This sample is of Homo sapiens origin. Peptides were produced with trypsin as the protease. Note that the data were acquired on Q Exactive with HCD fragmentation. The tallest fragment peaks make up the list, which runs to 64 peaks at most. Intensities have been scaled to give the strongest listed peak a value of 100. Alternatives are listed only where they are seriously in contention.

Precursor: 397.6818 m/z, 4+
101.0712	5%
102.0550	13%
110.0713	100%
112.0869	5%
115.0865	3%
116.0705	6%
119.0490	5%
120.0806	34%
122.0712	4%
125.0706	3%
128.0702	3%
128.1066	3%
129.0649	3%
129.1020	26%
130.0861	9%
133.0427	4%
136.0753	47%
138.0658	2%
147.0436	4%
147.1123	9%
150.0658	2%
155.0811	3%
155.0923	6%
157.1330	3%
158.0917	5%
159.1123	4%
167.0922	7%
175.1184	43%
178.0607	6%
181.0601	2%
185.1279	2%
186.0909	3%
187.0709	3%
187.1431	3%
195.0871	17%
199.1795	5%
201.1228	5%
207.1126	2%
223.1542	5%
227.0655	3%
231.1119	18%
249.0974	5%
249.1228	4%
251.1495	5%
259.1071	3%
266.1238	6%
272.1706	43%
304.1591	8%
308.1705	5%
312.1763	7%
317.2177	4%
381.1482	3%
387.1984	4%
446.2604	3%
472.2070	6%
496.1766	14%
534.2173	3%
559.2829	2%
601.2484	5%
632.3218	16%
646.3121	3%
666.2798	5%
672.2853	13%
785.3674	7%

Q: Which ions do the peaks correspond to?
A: 175.1184 -> y1 | 312.1763 -> y2 | 472.2070 -> y3 | 601.2484 -> y4 | 672.2853 -> y5 | 785.3674 -> y6 | 266.1238 -> b2 | 381.1482 -> b3 | 496.1766 -> b4 | 666.2798 -> b6 | 158.0917 -> y1-NH3 | 249.0974 -> b2-NH3 | 308.1705 -> int(IGH) | 101.0712 -> imm(Q) | 102.0550 -> imm(E) | 110.0713 -> imm(H) | 112.0869 -> imm(R-NH3) | 133.0427 -> imm(C(cam))

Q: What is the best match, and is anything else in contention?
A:
  HQDDIGHLAEC[Carbamidomethyl]HR	0.99

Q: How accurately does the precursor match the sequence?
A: Against the calculated m/z of 397.6825, the error is -1.7 ppm.

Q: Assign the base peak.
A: The peak at m/z 110.0713 is assigned to imm(H), which represents the immonium ion of histidine.

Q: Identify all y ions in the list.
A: y1, y2, y3, y4, y5 and y6.